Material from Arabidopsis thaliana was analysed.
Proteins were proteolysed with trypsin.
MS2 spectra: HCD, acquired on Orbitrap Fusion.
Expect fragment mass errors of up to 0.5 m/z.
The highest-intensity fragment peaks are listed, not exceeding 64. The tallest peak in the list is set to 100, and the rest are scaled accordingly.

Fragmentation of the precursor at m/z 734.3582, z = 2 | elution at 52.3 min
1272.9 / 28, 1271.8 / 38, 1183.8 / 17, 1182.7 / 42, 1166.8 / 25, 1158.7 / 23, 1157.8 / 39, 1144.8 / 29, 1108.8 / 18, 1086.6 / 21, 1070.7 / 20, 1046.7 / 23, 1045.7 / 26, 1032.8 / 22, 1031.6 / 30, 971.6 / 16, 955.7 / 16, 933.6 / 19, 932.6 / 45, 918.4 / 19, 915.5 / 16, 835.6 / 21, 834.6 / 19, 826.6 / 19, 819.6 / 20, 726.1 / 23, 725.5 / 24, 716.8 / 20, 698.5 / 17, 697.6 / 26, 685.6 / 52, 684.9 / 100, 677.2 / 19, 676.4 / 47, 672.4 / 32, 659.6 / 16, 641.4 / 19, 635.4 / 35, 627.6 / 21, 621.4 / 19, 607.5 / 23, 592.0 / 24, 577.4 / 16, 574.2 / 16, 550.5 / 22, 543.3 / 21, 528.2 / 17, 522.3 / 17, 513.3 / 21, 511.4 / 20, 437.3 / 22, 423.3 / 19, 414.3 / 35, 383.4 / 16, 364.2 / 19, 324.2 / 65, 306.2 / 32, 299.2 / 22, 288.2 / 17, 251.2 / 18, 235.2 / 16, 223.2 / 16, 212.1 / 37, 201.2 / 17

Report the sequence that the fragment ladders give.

Converting the precursor at m/z 734.3582 (2+) to neutral mass gives 1466.702 Da.

y series read C-terminus first; origin at water plus a proton (19.018):
y? 324.2: +305.2 = an unread stretch
y? 437.3: +113.1 = L/I
y? 550.5: +113.2 = L/I
y? 697.6: +147.1 = F
y? 826.6: +129.0 = E
y? 955.7: +129.1 = E
y? 1070.7: +115.0 = D
y? 1157.8: +87.1 = S
y? 1271.8: +114.0 = N
End of the y ladder to MH+: 195.9 = a gap that may be P + V (this step gives no order)

With a proton (1.007) as the starting point, the b ladder from the N-terminus reads:
b? 513.3: +512.3 = an unread stretch
b? 918.4: +405.1 = an unread stretch
b? 1031.6: +113.2 = L/I
b? 1144.8: +113.2 = L/I
Taking water and the last b ion from MH+ leaves 304.9 = an unread stretch

These steps get as far as [gap 195.9]NSDEEFLL[gap 305.2], leaving the gaps open. Each L may be isoleucine.

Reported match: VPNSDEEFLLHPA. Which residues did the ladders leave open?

VP accounts for the 195.9 gap (calc. 196.121).
HPA accounts for the 305.2 gap (calc. 305.149).
Peptide mass: 1466.704 Da (calculated).

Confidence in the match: near certain, 99%
Peak labels:
324.2	y3
437.3	y4
513.3	b5
550.5	y5
684.9	y12(2+)
697.6	y6
725.5	p-H2O(2+)
826.6	y7
918.4	b8
955.7	y8
1031.6	b9
1032.8	b9 isotope
1070.7	y9
1144.8	b10
1157.8	y10
1158.7	y10 isotope
1271.8	y11
1272.9	y11 isotope